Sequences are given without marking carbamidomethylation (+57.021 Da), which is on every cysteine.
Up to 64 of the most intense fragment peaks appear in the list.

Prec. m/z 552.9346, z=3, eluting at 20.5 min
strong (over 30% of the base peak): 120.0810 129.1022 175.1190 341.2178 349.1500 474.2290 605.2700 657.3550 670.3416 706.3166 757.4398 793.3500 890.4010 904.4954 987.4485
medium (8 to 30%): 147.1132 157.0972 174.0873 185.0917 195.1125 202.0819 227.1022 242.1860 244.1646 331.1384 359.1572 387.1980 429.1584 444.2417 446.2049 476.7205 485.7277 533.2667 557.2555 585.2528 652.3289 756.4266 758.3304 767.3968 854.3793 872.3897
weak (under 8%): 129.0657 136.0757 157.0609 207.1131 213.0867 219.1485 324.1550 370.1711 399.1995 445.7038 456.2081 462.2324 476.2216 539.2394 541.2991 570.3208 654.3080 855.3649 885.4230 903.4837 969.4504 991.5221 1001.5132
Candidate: IKDSPEPPSTMSPDR
Match confidence: firm, 99%
Modified residues: none
Elemental formula: C69H113N19O26S
Error: -0.3 ppm
Backbone bonds with an ion: 11 of 14
Taxon: Sordaria macrospora
Residues whose order the peaks leave open: I1-K2, D3-S4, P13-D14
Peak assignments: int. SP-CO 157.0972, y1 175.1190, int. SP 185.0917, int. PP 195.1125, int. PD 213.0867, int. PE 227.1022, b2 242.1860, int. PEP 324.1550, y3-NH3 370.1711, y3 387.1980, int. DSPE 429.1584, b4 444.2417, y8²⁺ 445.7038, y4 474.2290, b5 541.2991, y5 605.2700, b6-H2O 652.3289, b6 670.3416, y6 706.3166, b7 767.3968, y7 793.3500, y8-H2O 872.3897, y8 890.4010, y9-H2O 969.4504, y9 987.4485
Apparently also in the isolation window: NSFVSTQPPK, charge 2, m/z 552.79; its peaks: y1 147.1132, b2 202.0819, y2 244.1646, y3 341.2178, b3 349.1500, y5 570.3208, y6 657.3550, y7 756.4266

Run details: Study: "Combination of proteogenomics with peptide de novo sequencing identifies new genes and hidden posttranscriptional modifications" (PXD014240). The sample was taken from Sordaria macrospora. Recorded for this sample: strain: R19027 (wild type); genotype: wild type; genome: PRJNA391581; material: mycelium; time: 7 days; medium: BMM liquid medium; method: trypsin digestion, pH 8. Peptides were produced with trypsin as the protease.